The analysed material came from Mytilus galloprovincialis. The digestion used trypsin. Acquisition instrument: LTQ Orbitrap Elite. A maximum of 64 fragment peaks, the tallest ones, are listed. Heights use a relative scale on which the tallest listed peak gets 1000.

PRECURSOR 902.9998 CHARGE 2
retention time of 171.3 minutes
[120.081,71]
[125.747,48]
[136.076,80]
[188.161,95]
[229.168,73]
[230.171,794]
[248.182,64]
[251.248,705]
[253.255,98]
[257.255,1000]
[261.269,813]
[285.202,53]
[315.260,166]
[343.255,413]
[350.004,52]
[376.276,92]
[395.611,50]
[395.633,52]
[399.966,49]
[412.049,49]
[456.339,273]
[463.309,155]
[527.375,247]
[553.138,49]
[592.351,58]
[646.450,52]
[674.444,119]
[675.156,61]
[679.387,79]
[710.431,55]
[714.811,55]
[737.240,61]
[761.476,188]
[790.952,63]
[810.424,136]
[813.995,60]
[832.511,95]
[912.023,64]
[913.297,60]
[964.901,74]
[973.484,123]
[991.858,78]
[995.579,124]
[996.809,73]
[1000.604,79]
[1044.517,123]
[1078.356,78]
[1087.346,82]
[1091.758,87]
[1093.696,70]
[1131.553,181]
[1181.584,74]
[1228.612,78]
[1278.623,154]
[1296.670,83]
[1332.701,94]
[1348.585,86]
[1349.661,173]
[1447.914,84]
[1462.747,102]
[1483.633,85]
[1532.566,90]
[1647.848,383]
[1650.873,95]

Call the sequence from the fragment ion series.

The precursor at m/z 902.9998 with charge 2+ has a neutral mass of 1803.985 Da.

We read the y series from the C-terminus, starting from water plus a proton (19.018):
y1 376.276: +357.258 = K(+229.16)
y2 463.309: +87.033 = S
y3 592.351: +129.042 = E
y4 679.387: +87.036 = S
y5 810.424: +131.037 = M
y6 973.484: +163.060 = Y
y7 1044.517: +71.033 = A
y8 1131.553: +87.036 = S
y9 1278.623: +147.070 = F
y10 1349.661: +71.038 = A
y11 1462.747: +113.086 = L/I
Last y -> MH+ (whole peptide): 342.25 = L/I with the terminal +229.16

The b ions, taken from the N-terminus, build up from a proton (1.007):
b1 343.255: +342.248 = L/I with the terminal +229.16
b2 456.339: +113.084 = L/I
b3 527.375: +71.036 = A
b4 674.444: +147.069 = F
b5 761.476: +87.032 = S
b6 832.511: +71.035 = A
b7 995.579: +163.068 = Y

The spectrum is assigned to (+229.16)-LIAFSAYMSESK(+229.16), calculated mass 1803.985 Da. Note that the steps do not separate L from I.

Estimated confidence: 0.99
Annotation:
120.081 → Imm-F
136.076 → Imm-Y
230.171 → whole tag
315.260 → a1
343.255 → b1
376.276 → y1
456.339 → b2
463.309 → y2
527.375 → b3
592.351 → y3
646.450 → a4
674.444 → b4
679.387 → y4
761.476 → b5
810.424 → y5
832.511 → b6
973.484 → y6
995.579 → b7
1044.517 → y7
1131.553 → y8
1278.623 → y9
1349.661 → y10
1462.747 → y11